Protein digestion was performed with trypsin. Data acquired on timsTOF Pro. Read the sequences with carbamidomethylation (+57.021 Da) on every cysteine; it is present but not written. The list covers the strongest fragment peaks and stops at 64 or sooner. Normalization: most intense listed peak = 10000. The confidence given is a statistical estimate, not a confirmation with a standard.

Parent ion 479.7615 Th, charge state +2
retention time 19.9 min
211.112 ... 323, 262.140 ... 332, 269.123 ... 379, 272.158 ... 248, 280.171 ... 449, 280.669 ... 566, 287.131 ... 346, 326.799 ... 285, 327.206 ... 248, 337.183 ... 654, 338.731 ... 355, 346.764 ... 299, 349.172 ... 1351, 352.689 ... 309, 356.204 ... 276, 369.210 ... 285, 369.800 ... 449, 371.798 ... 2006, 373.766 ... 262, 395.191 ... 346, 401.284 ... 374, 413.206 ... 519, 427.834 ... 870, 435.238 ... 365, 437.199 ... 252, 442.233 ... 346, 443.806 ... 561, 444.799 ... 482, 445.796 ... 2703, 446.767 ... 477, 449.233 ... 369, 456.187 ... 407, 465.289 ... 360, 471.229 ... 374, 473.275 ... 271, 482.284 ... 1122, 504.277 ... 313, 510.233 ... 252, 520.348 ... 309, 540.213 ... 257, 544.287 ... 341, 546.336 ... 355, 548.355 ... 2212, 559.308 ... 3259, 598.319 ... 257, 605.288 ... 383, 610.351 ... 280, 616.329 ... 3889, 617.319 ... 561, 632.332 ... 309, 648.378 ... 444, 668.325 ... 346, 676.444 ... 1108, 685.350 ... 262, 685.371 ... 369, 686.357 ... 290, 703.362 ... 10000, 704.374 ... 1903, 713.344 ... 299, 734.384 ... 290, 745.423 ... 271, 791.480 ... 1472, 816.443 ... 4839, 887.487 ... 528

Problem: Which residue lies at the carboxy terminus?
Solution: Lysine [K].

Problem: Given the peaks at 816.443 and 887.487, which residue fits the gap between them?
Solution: The gap equals 71.044 and corresponds to alanine (A), which has a residue mass of 71.037.

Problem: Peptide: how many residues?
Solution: 10 residues.

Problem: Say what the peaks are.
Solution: {"y2 +DK": 262.140, "y3 +S": 349.172, "y5 +PL": 559.308, "y6 +G": 616.329, "y7 +S": 703.362, "y8 +I": 816.443, "y9 +A": 887.487, "b7": 610.351, "y6-H2O": 598.319, "y7-H2O": 685.350, "y9-H2O++": 435.238, "int(AIS)": 272.158, "int(PLSD)": 413.206}

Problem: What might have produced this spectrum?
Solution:
  AAISGPLSDK (very strong)

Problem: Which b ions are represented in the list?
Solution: b7.